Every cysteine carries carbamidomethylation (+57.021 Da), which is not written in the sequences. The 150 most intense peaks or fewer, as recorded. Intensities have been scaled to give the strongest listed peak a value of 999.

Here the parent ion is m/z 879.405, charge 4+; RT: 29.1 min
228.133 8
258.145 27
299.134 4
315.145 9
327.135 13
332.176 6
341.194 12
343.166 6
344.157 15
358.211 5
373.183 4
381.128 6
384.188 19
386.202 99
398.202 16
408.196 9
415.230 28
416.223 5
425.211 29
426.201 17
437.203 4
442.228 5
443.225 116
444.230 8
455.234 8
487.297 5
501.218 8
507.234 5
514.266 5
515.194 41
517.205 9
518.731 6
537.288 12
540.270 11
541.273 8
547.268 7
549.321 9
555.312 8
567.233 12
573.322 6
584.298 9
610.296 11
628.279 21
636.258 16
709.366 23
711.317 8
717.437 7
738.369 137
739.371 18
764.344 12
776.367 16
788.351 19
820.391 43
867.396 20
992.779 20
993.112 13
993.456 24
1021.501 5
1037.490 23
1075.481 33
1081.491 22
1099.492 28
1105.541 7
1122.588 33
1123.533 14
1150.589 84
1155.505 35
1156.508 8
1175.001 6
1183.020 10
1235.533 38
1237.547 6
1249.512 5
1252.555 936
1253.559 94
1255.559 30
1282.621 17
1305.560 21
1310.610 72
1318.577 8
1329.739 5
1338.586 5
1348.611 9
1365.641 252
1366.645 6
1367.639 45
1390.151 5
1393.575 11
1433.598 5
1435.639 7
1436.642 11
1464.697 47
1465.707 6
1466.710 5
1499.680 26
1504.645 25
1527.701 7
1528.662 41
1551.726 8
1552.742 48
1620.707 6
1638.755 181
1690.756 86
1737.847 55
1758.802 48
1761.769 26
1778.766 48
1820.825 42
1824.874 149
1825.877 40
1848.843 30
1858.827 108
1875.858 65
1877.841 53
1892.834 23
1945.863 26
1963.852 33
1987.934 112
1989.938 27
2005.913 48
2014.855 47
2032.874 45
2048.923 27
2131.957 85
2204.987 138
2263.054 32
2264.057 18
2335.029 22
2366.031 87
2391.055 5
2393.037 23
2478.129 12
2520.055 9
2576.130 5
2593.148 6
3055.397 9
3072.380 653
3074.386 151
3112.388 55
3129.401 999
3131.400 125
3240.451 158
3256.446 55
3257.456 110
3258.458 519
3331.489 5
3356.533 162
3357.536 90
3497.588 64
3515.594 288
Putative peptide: SAVQGPPERDLCGCYSVSSVLPGCAEPWNHGK (prob. 99%)
Formula: C149H228N44O49S3
Bonds covered: 23 of 31
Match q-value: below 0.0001
Stretches of unproven order: S1-A2, P7-R9, G23-A25, P27-W28, H30-K32
Explained peaks: 341.19 is y3, 455.23 is y4, 738.37 is y6, 867.40 is y7, 1155.51 is y10, 1252.56 is y11, 1365.64 is y12, 1464.70 is y13, 1551.73 is y14, 776.37 is y14++, 1638.76 is y15, 1737.85 is y16, 1824.87 is y17, 1987.93 is y18, 2204.99 is y20, 1183.02 is y21++, 2478.13 is y22, 2593.15 is y23, 3072.38 is y27, 3129.40 is y28, 3356.53 is y30, 258.15 is b3, 386.20 is b4, 443.23 is b5, 540.27 is b6, 1037.49 is b10, 1150.59 is b11, 1310.61 is b12, 1367.64 is b13, 764.34 is b14++, 1690.76 is b15, 1963.85 is b18, 1075.48 is b20++, 2263.05 is b21, 1235.53 is y11-NH3, 1348.61 is y12-NH3, 2576.13 is y23-NH3, 3055.40 is y27-NH3, 1527.70 is y27-H2O++, 3112.39 is y28-NH3, 3240.45 is y29-NH3, 1620.71 is y29-NH3++, 425.21 is b5-H2O, 426.20 is b5-NH3, 1858.83 is b17-H2O, 1945.86 is b18-H2O, 2032.87 is b19-H2O, 2131.96 is b20-H2O, 1123.53 is b21-NH3++, 358.21 is a4, 415.23 is a5, 1122.59 is a11, 1282.62 is a12, 228.13 is internal VQ, 437.20 is internal YSVS, 514.27 is internal ERDL, 515.19 is internal PGCAE, 444.23 is b5 isotope, 541.27 is b6 isotope, 739.37 is y6 isotope, 1156.51 is y10 isotope, 1253.56 is y11 isotope, 1366.65 is y12 isotope, 1465.71 is y13 isotope, 1466.71 is y13 2nd isotope, 1825.88 is y17 isotope, 2264.06 is b21 isotope, 3357.54 is y30 isotope

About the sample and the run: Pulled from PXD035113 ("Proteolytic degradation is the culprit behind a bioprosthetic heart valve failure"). Sample species: Homo sapiens. Leaflet tissue homogenised in T-PER with protease inhibitors, acetone precipitation, urea, DTT/iodoacetamide, trypsin digestion, C18 ZipTip desalting; nanoUHPLC C18 (Bruker Fifteen column), timsTOF Pro DDA-PASEF, positive mode. The protease used was trypsin.